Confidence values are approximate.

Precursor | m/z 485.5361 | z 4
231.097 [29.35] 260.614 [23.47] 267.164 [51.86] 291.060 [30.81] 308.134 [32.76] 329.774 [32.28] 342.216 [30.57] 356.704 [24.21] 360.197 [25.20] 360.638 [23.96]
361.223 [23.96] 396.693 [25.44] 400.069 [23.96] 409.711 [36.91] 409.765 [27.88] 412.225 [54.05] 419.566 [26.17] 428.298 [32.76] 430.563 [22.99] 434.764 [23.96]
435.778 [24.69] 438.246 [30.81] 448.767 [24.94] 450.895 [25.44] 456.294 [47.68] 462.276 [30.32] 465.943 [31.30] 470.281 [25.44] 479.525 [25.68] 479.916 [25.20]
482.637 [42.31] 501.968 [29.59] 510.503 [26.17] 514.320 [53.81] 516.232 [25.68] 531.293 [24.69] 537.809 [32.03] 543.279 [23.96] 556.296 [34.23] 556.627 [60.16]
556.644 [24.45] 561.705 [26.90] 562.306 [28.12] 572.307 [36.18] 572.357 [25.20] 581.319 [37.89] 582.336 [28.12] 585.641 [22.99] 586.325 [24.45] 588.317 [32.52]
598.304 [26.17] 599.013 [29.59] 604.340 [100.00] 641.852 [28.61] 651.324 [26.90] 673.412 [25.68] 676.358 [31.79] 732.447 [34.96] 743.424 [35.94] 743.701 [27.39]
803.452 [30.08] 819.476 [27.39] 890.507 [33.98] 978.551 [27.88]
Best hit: VVRTPPKSPSASKSRLQT
Match probability: 90%
Calculated mass: 1938.1011 Da
Mass error: +7.3 ppm
Explained intensity: 20%
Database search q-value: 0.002
Protein match: Microtubule-associated protein tau (Mapt, P10637)
Observed mass: 1938.115 Da
Residues whose order the peaks leave open: V1-T4, P5-K7, P9-S10, S14-T18
Peak annotations:
ion	m/z
y2-NH3	231.097
b4	456.294
y10 2+	537.809
y11-H2O 2+	572.307
y11 2+	581.319
y5-H2O	586.325
y5	604.340
y6	732.447
y7	819.476
y8	890.507

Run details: Material from Mus musculus was analysed. Experimental condition: material: kidney; extract: endogenous peptide extract. Protease digestion: not performed. Run on timsTOF HT.